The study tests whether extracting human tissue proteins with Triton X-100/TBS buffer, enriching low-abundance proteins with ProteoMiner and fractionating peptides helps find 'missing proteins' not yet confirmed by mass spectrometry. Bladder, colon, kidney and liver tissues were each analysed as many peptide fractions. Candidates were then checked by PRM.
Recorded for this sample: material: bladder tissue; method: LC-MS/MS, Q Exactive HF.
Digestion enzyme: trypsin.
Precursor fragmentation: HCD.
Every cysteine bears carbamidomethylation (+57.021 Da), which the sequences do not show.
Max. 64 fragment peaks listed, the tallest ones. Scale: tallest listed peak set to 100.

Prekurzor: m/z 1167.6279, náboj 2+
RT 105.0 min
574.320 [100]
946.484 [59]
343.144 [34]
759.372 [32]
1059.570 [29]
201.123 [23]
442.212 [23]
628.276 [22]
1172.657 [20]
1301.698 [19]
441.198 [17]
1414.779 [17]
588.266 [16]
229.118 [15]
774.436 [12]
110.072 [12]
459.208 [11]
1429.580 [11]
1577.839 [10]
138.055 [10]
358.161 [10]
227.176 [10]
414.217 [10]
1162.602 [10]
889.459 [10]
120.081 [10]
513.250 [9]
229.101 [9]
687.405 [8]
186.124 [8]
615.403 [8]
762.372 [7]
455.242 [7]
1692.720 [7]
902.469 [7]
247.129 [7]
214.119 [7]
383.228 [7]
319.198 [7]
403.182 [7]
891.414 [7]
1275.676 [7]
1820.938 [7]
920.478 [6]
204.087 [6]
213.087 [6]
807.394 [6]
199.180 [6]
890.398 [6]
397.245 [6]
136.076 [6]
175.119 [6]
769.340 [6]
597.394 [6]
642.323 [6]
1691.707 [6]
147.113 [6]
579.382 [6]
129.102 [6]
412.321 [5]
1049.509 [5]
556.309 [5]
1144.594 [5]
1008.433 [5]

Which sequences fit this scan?
ILTSVDQYLELIGN(+0.98)SLPGTTAK
Estimated probability: 0.99

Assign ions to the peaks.
129.10 -> y1-H2O, 136.08 -> imm Y, 147.11 -> y1, 199.18 -> a2, 201.12 -> y2-NH3, 227.18 -> b2, 319.20 -> y3, 397.25 -> b4-H2O, 403.18 -> TSVD internal, 556.31 -> y6-H2O, 574.32 -> y6, 687.41 -> y7, 774.44 -> y8, 889.46 -> y9, 902.47 -> b8-H2O, 920.48 -> b8, 946.48 -> y10, 1059.57 -> y11, 1144.59 -> b10-H2O, 1162.60 -> b10, 1172.66 -> y12, 1275.68 -> b11, 1301.70 -> y13, 1414.78 -> y14, 1577.84 -> y15, 1820.94 -> y17

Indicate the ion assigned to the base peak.
What appears at m/z 574.320 is y6, namely the last 6 residues (PGTTAK), charge 1+.